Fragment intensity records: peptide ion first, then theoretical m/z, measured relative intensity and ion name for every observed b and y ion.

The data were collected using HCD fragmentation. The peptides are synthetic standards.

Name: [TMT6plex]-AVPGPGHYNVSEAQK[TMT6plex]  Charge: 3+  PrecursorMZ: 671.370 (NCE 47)
301.207 69 "b1";
376.276 22 "y1";
400.276 100 "b2";
423.245 12 "b7 2+";
497.328 3 "b3";
504.334 8 "y2";
504.777 1 "b8 2+";
554.350 46 "b4";
561.798 1 "b9 2+";
575.371 10 "y3";
651.403 1 "b5";
704.414 3 "y4";
708.424 31 "b6";
791.446 6 "y5";
845.483 1 "b7";
890.514 1 "y6";
1004.557 1 "y7"

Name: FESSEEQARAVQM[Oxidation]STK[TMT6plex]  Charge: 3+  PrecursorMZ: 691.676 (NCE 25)
277.118 30 "b2";
356.199 2 "y4 2+";
364.150 8 "b3";
376.276 9 "y1";
420.228 8 "y5 2+";
469.763 3 "y6 2+";
477.323 6 "y2";
505.281 2 "y7 2+";
564.355 13 "y3";
568.254 6 "b10 2+";
583.332 10 "y8 2+";
617.789 4 "b11 2+";
618.850 11 "y9 2+";
681.818 7 "b12 2+";
682.880 20 "y10 2+";
711.391 11 "y4";
747.401 28 "y11 2+";
755.336 3 "b13 2+";
811.922 16 "y12 2+";
839.449 9 "y5";
855.438 20 "y13 2+";
898.954 100 "y14 2+";
963.475 9 "y15 2+";
1064.464 3 "b9";
1135.501 3 "b10";
1234.570 9 "b11"

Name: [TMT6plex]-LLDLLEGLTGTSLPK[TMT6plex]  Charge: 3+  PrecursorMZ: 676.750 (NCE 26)
237.168 3 "y2 2+";
293.710 2 "y3 2+";
376.276 9 "y1";
466.784 2 "y7 2+";
473.328 100 "y2";
571.365 2 "b3";
586.413 16 "y3";
673.445 11 "y4";
684.449 5 "b4";
774.492 5 "y5";
797.533 10 "b5";
831.514 10 "y6";
926.576 9 "b6";
932.561 6 "y7";
983.597 22 "b7";
1096.682 14 "b8";
1197.729 4 "b9"

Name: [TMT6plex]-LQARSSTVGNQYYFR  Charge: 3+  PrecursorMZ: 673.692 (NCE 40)
175.119 100 "y1";
322.187 17 "y2";
343.254 35 "b1";
349.729 18 "b4 2+";
393.245 3 "b5 2+";
436.761 4 "b6 2+";
471.313 40 "b2";
485.251 23 "y3";
487.285 19 "b7 2+";
536.819 17 "b8 2+";
542.350 21 "b3";
565.330 29 "b9 2+";
622.351 50 "b10 2+";
648.314 22 "y4";
686.381 64 "b11 2+";
767.912 16 "b12 2+";
774.881 5 "y13 2+";
776.373 14 "y5";
838.911 5 "y14 2+";
849.444 9 "b13 2+";
890.416 14 "y6";
922.978 13 "b14 2+";
947.437 62 "y7";
973.563 5 "b7";
1046.505 22 "y8";
1147.553 15 "y9";
1234.585 12 "y10";
1243.696 8 "b10";
1321.617 16 "y11";
1371.754 5 "b11"

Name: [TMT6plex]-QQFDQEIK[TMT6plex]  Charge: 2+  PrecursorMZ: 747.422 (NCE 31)
358.229 41 "b1";
376.276 52 "y1";
486.287 25 "b2";
489.360 40 "y2";
618.402 14 "y3";
633.356 15 "b3";
746.461 75 "y4";
748.383 100 "b4";
861.488 18 "y5";
876.441 5 "b5";
1005.484 45 "b6";
1008.556 25 "y6";
1118.568 35 "b7";
1136.615 39 "y7"

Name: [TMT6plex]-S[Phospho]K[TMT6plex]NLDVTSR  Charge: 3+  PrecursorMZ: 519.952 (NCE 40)
175.119 94 "y1";
262.151 10 "y2";
363.199 12 "y3";
397.169 8 "b1";
434.738 15 "b3 2+";
462.267 100 "y4";
548.794 36 "b5 2+";
577.294 20 "y5";
581.343 14 "y8 2+";
598.328 9 "b6 2+";
690.378 11 "y6";
692.368 5 "b8 2+";
804.421 8 "y7"

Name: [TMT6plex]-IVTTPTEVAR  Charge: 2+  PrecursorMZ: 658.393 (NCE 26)
175.119 51 "y1";
246.156 4 "y2";
343.254 70 "b1";
345.224 34 "y3";
442.323 40 "b2";
543.370 12 "b3";
644.418 35 "b4";
672.367 21 "y6";
773.415 12 "y7";
842.518 6 "b6";
874.463 52 "y8";
971.561 45 "b7";
973.531 100 "y9";
1070.630 16 "b8";
1141.667 26 "b9"

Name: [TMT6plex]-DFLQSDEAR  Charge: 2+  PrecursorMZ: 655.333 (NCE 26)
175.119 21 "y1";
246.156 98 "y2";
345.197 33 "b1";
375.199 91 "y3";
490.226 3 "y4";
492.266 11 "b2";
605.350 20 "b3";
705.316 5 "y6";
733.408 20 "b4";
818.400 5 "y7";
820.440 4 "b5";
935.467 100 "b6";
965.469 31 "y8";
1064.510 97 "b7";
1135.547 17 "b8"

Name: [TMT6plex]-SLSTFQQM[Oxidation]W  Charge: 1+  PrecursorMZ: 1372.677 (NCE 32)
317.202 20 "b1";
352.133 5 "y2";
430.286 29 "b2";
517.318 40 "b3";
618.366 56 "b4";
765.434 65 "b5";
893.493 100 "b6";
1021.552 100 "b7";
1168.587 13 "b8"

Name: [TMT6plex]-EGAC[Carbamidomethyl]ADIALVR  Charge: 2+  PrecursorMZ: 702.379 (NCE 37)
175.119 60 "y1";
274.187 6 "y2";
359.213 24 "b1";
387.271 4 "y3";
416.234 10 "b2";
458.309 7 "y4";
487.271 14 "b3";
571.393 74 "y5";
647.302 10 "b4";
686.420 4 "y6";
718.339 6 "b5";
757.457 5 "y7";
833.366 100 "b6";
917.487 7 "y8";
946.450 17 "b7";
988.524 4 "y9";
1017.487 30 "b8";
1045.546 21 "y10";
1130.571 10 "b9"

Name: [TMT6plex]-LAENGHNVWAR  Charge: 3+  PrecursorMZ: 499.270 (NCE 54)
175.119 71 "y1";
246.156 17 "y2";
343.254 100 "b1";
414.291 74 "b2";
432.235 17 "y3";
531.304 11 "y4";
543.334 58 "b3";
645.347 11 "y5";
657.377 30 "b4";
714.398 16 "b5";
782.406 1 "y6"